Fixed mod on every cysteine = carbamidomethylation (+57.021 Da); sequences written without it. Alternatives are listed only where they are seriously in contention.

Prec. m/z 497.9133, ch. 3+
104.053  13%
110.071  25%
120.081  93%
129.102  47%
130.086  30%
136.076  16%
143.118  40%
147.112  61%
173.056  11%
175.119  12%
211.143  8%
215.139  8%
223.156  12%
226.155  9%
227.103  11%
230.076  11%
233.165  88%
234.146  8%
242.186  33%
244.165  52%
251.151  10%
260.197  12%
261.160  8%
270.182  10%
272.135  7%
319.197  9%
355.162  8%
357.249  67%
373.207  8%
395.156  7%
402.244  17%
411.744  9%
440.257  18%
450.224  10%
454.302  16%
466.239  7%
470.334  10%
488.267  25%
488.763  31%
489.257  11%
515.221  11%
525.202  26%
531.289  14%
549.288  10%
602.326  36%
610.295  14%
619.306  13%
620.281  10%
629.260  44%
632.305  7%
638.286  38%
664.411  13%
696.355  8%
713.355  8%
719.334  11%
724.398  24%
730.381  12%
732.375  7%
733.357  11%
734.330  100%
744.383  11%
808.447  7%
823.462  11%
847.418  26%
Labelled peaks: 147.112 is y1 +K, 234.146 is y2 +S, 450.224 is y4 +SE, 549.288 is y5 +V, 696.355 is y6 +F, 251.151 is b2 +LH, 129.102 is y1-H2O, 130.086 is y1-NH3, 732.375 is b7-CH4SO, 223.156 is a2, 104.053 is imm(M), 110.071 is imm(H), 120.081 is imm(F)
Proposed sequence: LHAQM[Oxidation]QAFVSESK, probability 0.99
Theoretical neutral mass: 1490.7188 Da; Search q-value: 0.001; From protein: BAR/IMD domain-containing adapter protein 2-like 2 (Baiap2l2, Q80Y61); Position in protein: 161-173; Organism: Mus musculus

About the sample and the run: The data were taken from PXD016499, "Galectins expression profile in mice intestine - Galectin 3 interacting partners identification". This sample is of Mus musculus origin. Sample conditions: strain: C57BL/6; material: jejunum enterocytes. enzyme=trypsin. Peptide fragmentation: HCD.